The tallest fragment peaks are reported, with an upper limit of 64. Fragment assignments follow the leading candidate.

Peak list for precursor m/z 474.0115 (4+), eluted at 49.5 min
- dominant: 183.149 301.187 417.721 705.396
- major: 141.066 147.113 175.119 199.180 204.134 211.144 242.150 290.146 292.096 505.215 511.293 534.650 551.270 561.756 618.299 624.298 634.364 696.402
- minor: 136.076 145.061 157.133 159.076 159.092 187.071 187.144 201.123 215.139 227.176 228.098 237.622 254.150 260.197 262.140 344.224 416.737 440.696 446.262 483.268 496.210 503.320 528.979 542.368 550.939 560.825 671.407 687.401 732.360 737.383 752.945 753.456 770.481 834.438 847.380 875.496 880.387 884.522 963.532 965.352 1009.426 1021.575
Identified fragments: {"y1+ +K": 147.113, "y2+ +G": 204.134, "y3+ +P": 301.187, "y5+ +LK": 542.368, "y6+ +E": 671.407, "y7+ +V": 770.481, "y8+ +N": 884.522, "y9+ +H": 1021.575, "y9++": 511.293, "y10++ +V": 560.825, "y13++ +GTI": 696.402, "y14++ +I": 752.945, "y15+++ +P": 534.650, "b2+ +SG": 145.061, "b3+ +M[Oxidation]": 292.096, "y7-NH3+": 753.456, "y13-H2O++": 687.401, "b3-CH4SO+": 228.098}
Suggested sequence: SGM[Oxidation]PIGTIVHNVELKPGK
How sure: confident
PTMs: oxidation on M3 | Elemental formula: C83H141N23O25S | Calculated monoisotopic mass: 1892.0190 Da | Mass error: -1.1 ppm | Intensity explained: 29% | Cleavages seen: 13 of 17 | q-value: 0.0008 | From protein: Large ribosomal subunit protein uL2 (rplB, A1B030) | Observed mass: 1892.017 Da | Termini: one end was not made by the enzyme | Stretches of unproven order: S1-G2, G6-I8, L14-K15

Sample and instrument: Sampled organism(s): Paracoccus denitrificans SD1. The sample: material: cells. Proteins were proteolysed with trypsin. Instrument and fragmentation method: Orbitrap Exploris 480, HCD.